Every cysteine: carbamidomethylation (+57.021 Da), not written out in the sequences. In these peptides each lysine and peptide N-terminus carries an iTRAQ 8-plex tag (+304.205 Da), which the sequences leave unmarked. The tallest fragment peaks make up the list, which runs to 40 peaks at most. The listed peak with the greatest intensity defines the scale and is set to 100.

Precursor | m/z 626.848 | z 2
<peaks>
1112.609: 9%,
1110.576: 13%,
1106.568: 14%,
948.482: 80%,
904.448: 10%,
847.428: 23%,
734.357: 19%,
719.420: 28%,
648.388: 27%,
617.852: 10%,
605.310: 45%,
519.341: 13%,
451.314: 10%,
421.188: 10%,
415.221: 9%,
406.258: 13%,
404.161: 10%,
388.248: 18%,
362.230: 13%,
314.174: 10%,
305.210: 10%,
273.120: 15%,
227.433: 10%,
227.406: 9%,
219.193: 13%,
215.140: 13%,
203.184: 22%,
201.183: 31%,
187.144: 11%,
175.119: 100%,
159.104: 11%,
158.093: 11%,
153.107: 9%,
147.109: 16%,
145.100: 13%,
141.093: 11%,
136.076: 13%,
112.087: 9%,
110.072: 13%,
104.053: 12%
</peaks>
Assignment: TLEALMDR
Certainty: 99%
Mods: only the fixed ones | Intensity explained: 49% | Bonds covered: 6 of 7 | Organism: Capra hircus | Precursor neutral mass: 1251.681 Da | Order not shown by the fragments: M6-D7
Annotation: {"M immonium": 104.053, "R-NH3 immonium": 112.087, "y1-NH3": 158.093, "y1": 175.119, "y2-NH3": 273.120, "int. LEA": 314.174, "y3-NH3": 404.161, "b1": 406.258, "y7-H2O++": 415.221, "y3": 421.188, "b2": 519.341, "y5": 605.310, "precursor-H2O++": 617.852, "b3": 648.388, "b4": 719.420, "y6": 734.357, "y7": 847.428}

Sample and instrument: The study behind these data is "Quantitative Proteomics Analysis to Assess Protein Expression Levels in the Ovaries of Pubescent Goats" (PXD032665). This one is from Capra hircus. Digestion was done with trypsin. Tandem mass spectra were obtained on Q Exactive HF.